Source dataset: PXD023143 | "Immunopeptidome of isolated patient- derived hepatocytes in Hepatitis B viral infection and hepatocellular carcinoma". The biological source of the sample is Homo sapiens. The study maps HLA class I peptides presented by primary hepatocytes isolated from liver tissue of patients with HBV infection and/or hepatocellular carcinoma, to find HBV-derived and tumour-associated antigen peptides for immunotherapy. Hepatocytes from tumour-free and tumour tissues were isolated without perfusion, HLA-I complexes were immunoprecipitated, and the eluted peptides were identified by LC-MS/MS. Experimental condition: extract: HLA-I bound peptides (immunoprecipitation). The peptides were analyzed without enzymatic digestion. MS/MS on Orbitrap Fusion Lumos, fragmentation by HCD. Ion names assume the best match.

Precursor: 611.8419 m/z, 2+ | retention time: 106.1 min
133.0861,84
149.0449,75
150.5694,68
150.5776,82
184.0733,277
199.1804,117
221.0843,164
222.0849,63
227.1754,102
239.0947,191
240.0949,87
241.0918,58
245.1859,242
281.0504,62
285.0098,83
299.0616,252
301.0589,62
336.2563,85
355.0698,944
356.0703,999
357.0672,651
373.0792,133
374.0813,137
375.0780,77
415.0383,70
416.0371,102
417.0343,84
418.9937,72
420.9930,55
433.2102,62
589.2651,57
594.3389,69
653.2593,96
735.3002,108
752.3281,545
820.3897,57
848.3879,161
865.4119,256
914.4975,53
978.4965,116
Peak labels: y2 +LI (245.1859), b5 (653.2593), b6 +V (752.3281), b7 +I (865.4119), b8 +L (978.4965), y2-H2O (227.1754), b5-CH4SO (589.2651), b6-NH3 (735.3002), b7-NH3 (848.3879), b8-CH4SO (914.4975)
Potential peptides:
* YM[+15.9949]IDNVILLI (fairly confident, 90%)
Modified residues: oxidation on M2; Chemical formula: C57H95N11O16S; Monoisotopic mass: 1221.6679 Da; Error: +1.1 ppm; Explained intensity: 25%; Bonds covered: 4 of 9; From protein: V-type proton ATPase subunit d 1 (ATP6V0D1, P61421); Position in protein: 104-113; Protein's organism: Homo sapiens; Precursor neutral mass: 1221.669 Da